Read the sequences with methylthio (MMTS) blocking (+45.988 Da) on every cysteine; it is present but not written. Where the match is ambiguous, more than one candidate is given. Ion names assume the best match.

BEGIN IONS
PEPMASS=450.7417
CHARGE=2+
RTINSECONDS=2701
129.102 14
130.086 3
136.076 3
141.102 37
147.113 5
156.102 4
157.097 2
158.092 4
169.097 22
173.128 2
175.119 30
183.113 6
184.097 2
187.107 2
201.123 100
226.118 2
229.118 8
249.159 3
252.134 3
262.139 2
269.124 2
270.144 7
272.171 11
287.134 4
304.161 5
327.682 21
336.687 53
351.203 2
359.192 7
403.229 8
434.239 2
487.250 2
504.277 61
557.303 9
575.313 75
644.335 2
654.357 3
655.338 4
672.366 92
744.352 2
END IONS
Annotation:
141.102,internal PA-CO
158.092,y1-NH3
169.097,internal PA
175.119,y1
201.123,a2
229.118,b2
252.134,internal PAT-H2O
270.144,internal PAT
287.134,y2-NH3
304.161,y2
327.682,y6-H2O^2+
336.687,y6^2+
403.229,y3
487.250,y4-NH3
504.277,y4
557.303,y5-H2O
575.313,y5
654.357,y6-H2O
655.338,y6-NH3
672.366,y6
Peptide: DLPATVER, secure
Chemical formula: C38H65N11O14
Calculated monoisotopic mass: 899.4712 Da
Intensity explained: 87%
Bonds covered: 6 of 7
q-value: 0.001
Precursor neutral mass: 899.469 Da
Order taken from the database: D1-L2

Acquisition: The sample analysed here came from Marchantia polymorpha. Enzyme: trypsin. Instrument and fragmentation method: Orbitrap Exploris 480, HCD.